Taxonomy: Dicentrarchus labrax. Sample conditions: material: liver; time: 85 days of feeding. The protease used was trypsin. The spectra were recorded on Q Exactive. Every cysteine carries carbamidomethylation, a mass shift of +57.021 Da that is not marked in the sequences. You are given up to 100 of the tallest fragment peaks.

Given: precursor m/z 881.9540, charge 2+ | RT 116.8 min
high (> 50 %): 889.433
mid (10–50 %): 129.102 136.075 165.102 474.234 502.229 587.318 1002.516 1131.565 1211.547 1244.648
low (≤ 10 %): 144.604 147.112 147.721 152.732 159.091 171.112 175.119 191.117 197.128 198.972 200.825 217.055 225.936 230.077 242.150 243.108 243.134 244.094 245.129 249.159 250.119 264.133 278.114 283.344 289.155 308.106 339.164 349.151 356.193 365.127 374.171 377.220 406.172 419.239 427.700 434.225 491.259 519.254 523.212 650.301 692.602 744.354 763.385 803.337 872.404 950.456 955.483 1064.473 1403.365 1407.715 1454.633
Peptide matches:
1. LGANYLQ(+0.98)IPVNCPFR, probability 99%
Chemical formula: C80H123N21O22S; Theoretical neutral mass: 1761.8872 Da; Precursor mass error: +3.5 ppm; Share of listed intensity explained: 59%; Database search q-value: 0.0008; Observed mass: 1761.893 Da; Stretches of unproven order: L1-G2, P9-C12, P13-F14
Fragment assignments: y1 = 175.119, y3 = 419.239, y7 = 889.433, y8 = 1002.516, y9 = 1131.565, y10 = 1244.648, y11 = 1407.715, b2 = 171.112, b3 = 242.150, b4 = 356.193, b5 = 519.254, y7-NH3 = 872.404, b4-NH3 = 339.164, b5-NH3 = 502.229, b7-NH3 = 744.354, a5 = 491.259, int. PV = 197.128, int. GAN = 243.108, int. LQ(+0.98) = 243.134, int. PF = 245.129, int. NY-CO = 250.119, int. NY = 278.114, int. ANY = 349.151, int. GANY = 406.172, imm. Y = 136.075